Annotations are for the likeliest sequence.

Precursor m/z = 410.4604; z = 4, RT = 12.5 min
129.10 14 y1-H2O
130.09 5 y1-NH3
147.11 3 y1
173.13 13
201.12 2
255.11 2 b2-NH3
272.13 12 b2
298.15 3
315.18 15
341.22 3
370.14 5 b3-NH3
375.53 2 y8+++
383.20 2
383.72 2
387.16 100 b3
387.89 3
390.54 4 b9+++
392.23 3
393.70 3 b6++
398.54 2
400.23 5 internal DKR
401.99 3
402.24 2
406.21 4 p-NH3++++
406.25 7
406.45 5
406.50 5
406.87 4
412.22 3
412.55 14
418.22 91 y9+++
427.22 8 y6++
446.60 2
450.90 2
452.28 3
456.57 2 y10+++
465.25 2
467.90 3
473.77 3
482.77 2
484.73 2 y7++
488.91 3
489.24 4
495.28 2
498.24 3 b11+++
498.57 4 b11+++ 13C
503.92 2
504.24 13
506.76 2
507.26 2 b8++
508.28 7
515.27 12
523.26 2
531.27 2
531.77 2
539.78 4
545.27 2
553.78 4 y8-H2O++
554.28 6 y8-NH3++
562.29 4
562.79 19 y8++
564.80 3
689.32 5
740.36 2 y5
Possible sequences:
1) RDDKRDINRYC(cam)K (confidence 99%)
Modifications: carbamidomethylation on C11
Molecular formula: C66H111N25O22S
Error: +4.2 ppm
From protein: Cell division cycle and apoptosis regulator protein 1 (CCAR1, Q8IX12)
Residues the ladder does not order: R1-D2, Y10-C11

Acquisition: Organism of origin: Homo sapiens. Proteins were digested with trypsin. The technique used to fragment the peptides was HCD.